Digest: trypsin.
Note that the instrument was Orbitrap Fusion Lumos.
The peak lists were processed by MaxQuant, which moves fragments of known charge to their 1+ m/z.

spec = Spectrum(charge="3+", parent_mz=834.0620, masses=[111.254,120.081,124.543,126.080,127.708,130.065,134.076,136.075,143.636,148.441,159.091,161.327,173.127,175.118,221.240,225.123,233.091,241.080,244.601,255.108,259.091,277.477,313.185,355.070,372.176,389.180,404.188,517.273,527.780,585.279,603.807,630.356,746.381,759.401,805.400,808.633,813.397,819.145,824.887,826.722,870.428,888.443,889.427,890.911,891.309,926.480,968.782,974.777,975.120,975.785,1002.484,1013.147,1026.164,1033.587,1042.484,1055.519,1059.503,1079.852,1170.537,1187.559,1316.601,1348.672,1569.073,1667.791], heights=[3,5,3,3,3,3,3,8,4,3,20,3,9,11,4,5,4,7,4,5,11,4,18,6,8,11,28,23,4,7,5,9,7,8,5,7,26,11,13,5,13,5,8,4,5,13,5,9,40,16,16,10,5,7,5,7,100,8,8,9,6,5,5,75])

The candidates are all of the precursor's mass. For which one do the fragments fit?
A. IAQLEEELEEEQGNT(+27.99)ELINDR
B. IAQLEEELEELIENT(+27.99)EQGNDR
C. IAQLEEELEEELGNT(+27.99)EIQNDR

It's A: IAQLEEELEEEQGNT(+27.99)ELINDR. The matched b and y ions number 14 for A, 7 for B and 8 for C.

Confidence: 90%
Interpreted peaks: y1 at 175.118; y3 at 404.188; y4 at 517.273; y5 at 630.356; y6 at 759.401; y7 at 888.443; y8 at 1002.484; y9 at 1059.503; y10 at 1187.559; y11 at 1316.601; b3 at 313.185; b7 at 813.397; b8 at 926.480; b9 at 1055.519; y7-H2O at 870.428; y9-NH3 at 1042.484; y10-NH3 at 1170.537; y10-H2O^2 at 585.279; internal EE-H2O at 241.080; internal EE at 259.091; internal LEE at 372.176